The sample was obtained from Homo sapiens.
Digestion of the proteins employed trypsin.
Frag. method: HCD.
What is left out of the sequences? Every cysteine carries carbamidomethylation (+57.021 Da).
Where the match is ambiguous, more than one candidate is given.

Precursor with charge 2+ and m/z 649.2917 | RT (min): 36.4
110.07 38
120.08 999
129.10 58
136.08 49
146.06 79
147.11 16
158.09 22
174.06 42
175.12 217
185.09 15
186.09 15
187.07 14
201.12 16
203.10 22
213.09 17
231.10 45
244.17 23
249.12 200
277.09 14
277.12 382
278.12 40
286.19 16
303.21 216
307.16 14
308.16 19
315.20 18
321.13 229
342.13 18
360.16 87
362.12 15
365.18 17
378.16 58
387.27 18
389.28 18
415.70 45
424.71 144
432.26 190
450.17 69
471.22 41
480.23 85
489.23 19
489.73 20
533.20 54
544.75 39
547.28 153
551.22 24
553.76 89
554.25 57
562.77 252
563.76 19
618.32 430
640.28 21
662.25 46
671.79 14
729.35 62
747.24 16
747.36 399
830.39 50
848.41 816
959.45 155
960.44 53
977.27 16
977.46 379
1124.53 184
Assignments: 175.12 (y1); 303.21 (y2); 432.26 (y3); 547.28 (y4); 618.32 (y5); 747.36 (y6); 848.41 (y7); 424.71 (y7^2+); 977.46 (y8); 489.23 (y8^2+); 1124.53 (y9); 562.77 (y9^2+); 174.06 (b1); 321.13 (b2); 450.17 (b3); 551.22 (b4); 158.09 (y1-NH3); 286.19 (y2-NH3); 729.35 (y6-H2O); 365.18 (y6-H2O^2+); 415.70 (y7-H2O^2+); 959.45 (y8-H2O); 960.44 (y8-NH3); 480.23 (y8-H2O^2+); 553.76 (y9-H2O^2+); 554.25 (y9-NH3^2+); 533.20 (b4-H2O); 662.25 (b5-H2O); 146.06 (a1); 640.28 (p-H2O^2+); 187.07 (int. AD); 203.10 (int. ET-CO); 213.09 (int. ET-H2O); 231.10 (int. ET); 249.12 (int. FE-CO); 277.12 (int. FE); 360.16 (int. FET-H2O); 378.16 (int. FET); 120.08 (immonium F); 489.73 (y8^2+ M+1)
Rank 1: (+42.01)-MFETEADEKR
Match confidence: 99%
Modified residues: acetylation on the N-terminus
Chemical formula: C54H84N14O21S
Intensity explained: 91%
Organism: Homo sapiens
Order taken from the database: none